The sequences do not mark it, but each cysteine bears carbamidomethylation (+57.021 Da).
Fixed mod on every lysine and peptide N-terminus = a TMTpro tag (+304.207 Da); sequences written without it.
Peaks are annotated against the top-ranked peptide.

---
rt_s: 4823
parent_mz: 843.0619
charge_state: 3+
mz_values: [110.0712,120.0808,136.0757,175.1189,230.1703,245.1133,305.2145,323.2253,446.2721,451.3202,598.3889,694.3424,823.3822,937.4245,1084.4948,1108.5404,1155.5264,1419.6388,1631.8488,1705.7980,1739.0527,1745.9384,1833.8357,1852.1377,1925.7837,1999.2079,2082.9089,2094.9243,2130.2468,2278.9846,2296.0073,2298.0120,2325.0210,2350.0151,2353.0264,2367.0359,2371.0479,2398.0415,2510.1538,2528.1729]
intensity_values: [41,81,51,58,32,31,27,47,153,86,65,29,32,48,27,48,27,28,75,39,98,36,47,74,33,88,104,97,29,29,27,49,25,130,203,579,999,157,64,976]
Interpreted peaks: 175.1189 -> y1 +R, 446.2721 -> y4 +TIG, 1108.5404 -> y10, 1833.8357 -> y16, 694.3424 -> b3 +EME, 823.3822 -> b4 +E, 937.4245 -> b5 +N, 1084.4948 -> b6 +F, 1155.5264 -> b7 +A, 1419.6388 -> b9 +LE(+21.98), 120.0808 -> immonium F, 136.0757 -> immonium Y, 305.2145 -> cleaved tag
Best candidate: EMEENFALEAANYQDTIGR, carrying a sodium ion in place of a proton (+21.982 Da) at an undetermined site 0.75

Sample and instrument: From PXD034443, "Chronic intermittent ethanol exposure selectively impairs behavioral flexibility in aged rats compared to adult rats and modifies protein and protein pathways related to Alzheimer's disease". Sample from Rattus norvegicus. Conditions of this sample: material: hippocampus; time: aged (70 weeks old at start); tmt mix: ethanol gavage and water gavage rats; fraction: 10. Digestion of the proteins employed trypsin. Acquired on Q Exactive HF.